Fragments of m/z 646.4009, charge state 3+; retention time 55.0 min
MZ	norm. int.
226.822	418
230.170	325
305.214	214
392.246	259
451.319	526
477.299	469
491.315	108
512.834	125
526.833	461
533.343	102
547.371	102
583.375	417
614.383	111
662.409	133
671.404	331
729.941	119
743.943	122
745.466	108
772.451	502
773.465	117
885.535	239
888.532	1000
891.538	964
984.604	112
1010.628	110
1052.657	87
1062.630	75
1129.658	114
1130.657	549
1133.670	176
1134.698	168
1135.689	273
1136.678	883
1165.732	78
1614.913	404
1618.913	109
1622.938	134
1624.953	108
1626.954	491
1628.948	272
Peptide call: (+304.21)-SK(+304.21)EVITGYK(+304.21), probability 0.99
Precursor mass error: -0.3 ppm | Intensity explained: 36% | Bond coverage: 7 of 8 | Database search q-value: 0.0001 | Taxon: Bdellovibrio bacteriovorus | Order taken from the database: K2-E3
Labelled peaks: y1 +K(+304.21) at 451.32 | y2 +Y at 614.38 | y3 +G at 671.40 | y4 +T at 772.45 | y5 +I at 885.54 | y6 +V at 984.60 | b1 +(+304.21)-S at 392.25 | b3^2 +K(+304.21)E at 477.30 | b4 +V at 1052.66 | b4^2 at 526.83 | b5 +I at 1165.73 | b5^2 at 583.38 | b7^2 +TG at 662.41 | b8^2 +Y at 743.94 | whole tag at 305.21

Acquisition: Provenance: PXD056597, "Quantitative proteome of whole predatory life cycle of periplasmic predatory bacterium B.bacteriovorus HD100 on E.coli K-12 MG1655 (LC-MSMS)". Sample: Bdellovibrio bacteriovorus HD100. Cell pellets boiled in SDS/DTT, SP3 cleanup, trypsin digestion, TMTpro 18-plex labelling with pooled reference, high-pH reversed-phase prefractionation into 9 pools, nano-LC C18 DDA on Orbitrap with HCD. Experimental condition: strain: HD100 and K-12 MG1655; material: cell pellet; genotype: wild type; medium: Ca/HEPES buffer. The digestion used trypsin. The instrument was Orbitrap Fusion Lumos.